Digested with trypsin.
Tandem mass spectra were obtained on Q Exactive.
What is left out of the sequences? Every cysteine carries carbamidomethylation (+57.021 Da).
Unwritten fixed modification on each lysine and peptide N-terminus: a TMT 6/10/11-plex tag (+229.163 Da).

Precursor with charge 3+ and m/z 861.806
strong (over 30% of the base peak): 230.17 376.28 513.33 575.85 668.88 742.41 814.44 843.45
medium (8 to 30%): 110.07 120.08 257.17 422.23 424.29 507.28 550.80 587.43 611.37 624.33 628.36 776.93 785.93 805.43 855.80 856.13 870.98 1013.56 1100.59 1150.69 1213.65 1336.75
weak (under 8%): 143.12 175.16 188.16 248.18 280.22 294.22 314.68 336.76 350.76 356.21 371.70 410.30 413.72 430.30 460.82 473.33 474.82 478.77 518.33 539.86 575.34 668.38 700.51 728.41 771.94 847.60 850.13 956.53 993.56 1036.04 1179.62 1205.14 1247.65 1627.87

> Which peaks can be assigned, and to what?
376.28	y1+ +K
513.33	y2+ +H
257.17	y2++
628.36	y3+ +D
314.68	y3++
742.41	y4+ +N
371.70	y4++
843.45	y5+ +T
422.23	y5++
956.53	y6+ +I
478.77	y6++
1013.56	y7+ +G
507.28	y7++
1100.59	y8+ +S
550.80	y8++
1247.65	y9+ +F
624.33	y9++
587.43	b1+ +K
294.22	b1++
700.51	b2+ +I
350.76	b2++
424.29	b3++ +F
474.82	b4++ +T
518.33	b5++ +S
1150.69	b6+ +D
575.85	b6++
611.37	b7++ +A
1336.75	b8+ +D
668.88	b8++
785.93	b10++ +FS
1627.87	b11+ +G
814.44	b11++
870.98	b12++ +I
1036.04	b15++ +TND
413.72	y5-NH3++
776.93	b10-H2O++
805.43	b11-H2O++
855.80	precursor-H2O+++
856.13	precursor-NH3+++
110.07	imm H
120.08	imm F
230.17	intact tag

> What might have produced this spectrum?
KIFTSDADFSGITNDHK
ID confidence: 0.99

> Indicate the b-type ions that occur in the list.
b1, b2, b3, b4, b5, b6, b7, b8, b10, b11, b12 and b15.

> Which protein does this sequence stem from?
Endopin 2C (Q32T06), residues 328 to 344.

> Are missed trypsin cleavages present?
The peptide has 1, after K1.